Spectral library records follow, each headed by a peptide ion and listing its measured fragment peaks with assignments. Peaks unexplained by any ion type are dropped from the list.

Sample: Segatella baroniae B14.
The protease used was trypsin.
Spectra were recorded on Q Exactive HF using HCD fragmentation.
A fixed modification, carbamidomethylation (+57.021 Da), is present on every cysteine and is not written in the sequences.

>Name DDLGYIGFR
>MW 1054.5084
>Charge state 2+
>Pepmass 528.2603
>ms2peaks
86.10/0.83 (imm L/I)
88.04/0.07 (a1)
120.08/1.00 (imm F)
136.08/0.15 (imm Y)
158.09/0.05 (y1-NH3)
175.12/0.16 (y1)
203.07/0.14 (a2)
231.06/0.24 (b2)
334.17/0.04 (int. LGY)
344.14/0.05 (b3)
362.18/0.06 (y3-NH3)
379.21/0.29 (y3)
383.16/0.04 (b4-H2O)
391.20/0.03 (int. GYIG)
475.27/0.04 (y4-NH3)
492.29/0.33 (y4)
655.36/0.19 (y5)
712.38/0.80 (y6)
825.46/0.12 (y7)
$$$$
Est. probability: 99%